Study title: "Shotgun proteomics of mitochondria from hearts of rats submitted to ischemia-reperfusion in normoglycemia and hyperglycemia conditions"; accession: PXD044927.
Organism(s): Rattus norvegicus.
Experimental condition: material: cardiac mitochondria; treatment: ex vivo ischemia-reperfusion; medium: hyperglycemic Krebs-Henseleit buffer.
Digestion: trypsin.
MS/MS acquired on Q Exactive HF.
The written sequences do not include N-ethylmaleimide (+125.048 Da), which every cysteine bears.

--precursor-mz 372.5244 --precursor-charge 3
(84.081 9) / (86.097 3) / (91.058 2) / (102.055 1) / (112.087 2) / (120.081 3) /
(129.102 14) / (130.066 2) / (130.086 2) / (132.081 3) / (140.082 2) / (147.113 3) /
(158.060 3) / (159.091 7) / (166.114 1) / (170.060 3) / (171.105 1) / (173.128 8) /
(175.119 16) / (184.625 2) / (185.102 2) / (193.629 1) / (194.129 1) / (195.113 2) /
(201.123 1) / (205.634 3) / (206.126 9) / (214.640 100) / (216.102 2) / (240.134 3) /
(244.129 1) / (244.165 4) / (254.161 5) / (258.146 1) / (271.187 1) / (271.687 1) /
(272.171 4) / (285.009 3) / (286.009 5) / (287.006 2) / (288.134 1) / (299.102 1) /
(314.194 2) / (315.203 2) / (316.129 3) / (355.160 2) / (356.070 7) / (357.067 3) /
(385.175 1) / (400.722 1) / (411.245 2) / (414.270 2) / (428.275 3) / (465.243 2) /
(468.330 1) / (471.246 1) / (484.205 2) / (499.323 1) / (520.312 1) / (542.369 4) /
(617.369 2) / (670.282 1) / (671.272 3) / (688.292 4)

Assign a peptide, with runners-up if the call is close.
WEEKDPRR
Assignment confidence: 99%
Alternatives: nothing close

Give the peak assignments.
y3++ 214.640 | y1+ 175.119 | y3-NH3++ 206.126 | K-NH3 immonium 84.081 | W immonium 159.091 | int. PR 254.161 | b5+ 688.292 | int. EK-H2O 240.134 | b5-NH3+ 671.272 | b2+ 316.129 | y3+ 428.275 | R-NH3 immonium 112.087 | y7++ 465.243 | y2-NH3+ 314.194 | y3-NH3+ 411.245 | y6++ 400.722 | int. KD 244.129 | b5-H2O+ 670.282 | E immonium 102.055 | a2+ 288.134 | int. EK 258.146 | y2++ 166.114

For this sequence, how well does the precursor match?
Theoretical m/z 372.5246; mass error -0.5 ppm.

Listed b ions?
b2 and b5.

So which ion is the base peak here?
m/z 214.640 corresponds to y3++, i.e. the last 3 residues (PRR), charge 2+.

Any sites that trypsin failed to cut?
2; cleavage was missed after K4 and R7.